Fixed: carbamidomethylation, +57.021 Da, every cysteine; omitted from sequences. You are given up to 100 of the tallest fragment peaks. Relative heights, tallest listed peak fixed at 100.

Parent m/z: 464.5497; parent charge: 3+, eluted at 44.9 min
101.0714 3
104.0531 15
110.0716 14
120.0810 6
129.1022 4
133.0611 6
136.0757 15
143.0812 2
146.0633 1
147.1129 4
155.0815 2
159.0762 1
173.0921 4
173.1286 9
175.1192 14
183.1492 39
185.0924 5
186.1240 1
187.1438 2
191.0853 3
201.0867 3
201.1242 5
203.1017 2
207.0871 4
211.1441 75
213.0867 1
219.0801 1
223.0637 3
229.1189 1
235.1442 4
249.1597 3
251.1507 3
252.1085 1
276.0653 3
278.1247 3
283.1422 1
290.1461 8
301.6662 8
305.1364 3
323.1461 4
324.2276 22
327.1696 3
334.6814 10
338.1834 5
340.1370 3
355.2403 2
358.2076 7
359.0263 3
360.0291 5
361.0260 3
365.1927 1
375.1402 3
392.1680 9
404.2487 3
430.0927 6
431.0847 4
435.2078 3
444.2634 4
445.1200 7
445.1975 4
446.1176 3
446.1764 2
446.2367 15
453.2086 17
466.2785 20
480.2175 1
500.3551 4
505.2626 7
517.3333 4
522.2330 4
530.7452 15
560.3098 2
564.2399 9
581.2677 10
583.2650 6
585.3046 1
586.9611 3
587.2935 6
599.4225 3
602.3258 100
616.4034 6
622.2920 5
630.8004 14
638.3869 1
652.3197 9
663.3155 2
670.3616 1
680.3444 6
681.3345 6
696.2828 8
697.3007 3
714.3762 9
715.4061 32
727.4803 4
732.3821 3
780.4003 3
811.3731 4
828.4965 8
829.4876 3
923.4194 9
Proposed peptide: MSLHGGIDQYDR
Confidence: 99%
Competing matches: nothing close
Mods: none
Elemental formula: C58H90N18O20S
Error: -1.9 ppm
Matched intensity: 24%
From protein: Probable ATP-dependent RNA helicase DDX46 (Ddx46, Q62780)
Fragment matches: immonium Q 101.0714, immonium M 104.0531, immonium H 110.0716, immonium Y 136.0757, y1 175.1192, a2 191.0853, b2 219.0801, internal HGG 252.1085, y2 290.1461, internal SLH 338.1834, y5-NH3++ 340.1370, internal LHGG 365.1927, y3 453.2086, y9-NH3++ 522.2330, y9++ 530.7452, y4-NH3 564.2399, y4 581.2677, b6 583.2650, y10++ 587.2935, y11-NH3++ 622.2920, y11++ 630.8004, b8 811.3731, y8 923.4194

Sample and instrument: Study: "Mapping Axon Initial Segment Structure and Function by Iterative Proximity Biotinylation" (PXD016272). Taxonomy: Rattus norvegicus. Recorded for this sample: strain: Sprague-Dawley; material: primary hippocampal neurons; extract: streptavidin pull-down of biotinylated proteins. The protein sample was treated with trypsin for digestion. Tandem mass spectra were obtained by HCD.